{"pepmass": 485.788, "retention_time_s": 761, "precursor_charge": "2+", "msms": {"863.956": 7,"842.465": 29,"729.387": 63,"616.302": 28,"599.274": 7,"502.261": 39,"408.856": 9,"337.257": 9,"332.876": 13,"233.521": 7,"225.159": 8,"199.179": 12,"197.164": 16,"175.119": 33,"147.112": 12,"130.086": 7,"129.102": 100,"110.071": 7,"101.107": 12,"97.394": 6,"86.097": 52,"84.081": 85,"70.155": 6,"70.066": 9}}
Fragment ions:
y1 +R 175.119
y4 +PTE 502.261
y5 +N 616.302
y6 +L 729.387
y7 +L 842.465
y5-17 599.274
b2-17 225.159
b3-18 337.257
a1 101.107
imm P 70.066
imm K-17 84.081
imm L/I 86.097
Plausible peptides:
- KLLNPTER [0.99]
Mods: none
Chemical formula: C42H75N13O13
Share of listed intensity explained: 65%
Protein match: Glucose-methanol-choline oxidoreductase N-terminal domain-containing protein (ASPBRDRAFT_134278, A0A1L9U9G4)
Residues whose order the peaks leave open: P5-E7

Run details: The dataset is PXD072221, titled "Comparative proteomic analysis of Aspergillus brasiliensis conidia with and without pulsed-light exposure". The origin of the sample is Aspergillus brasiliensis CBS 101740. The digestion used trypsin. Instrument: Q Exactive HF.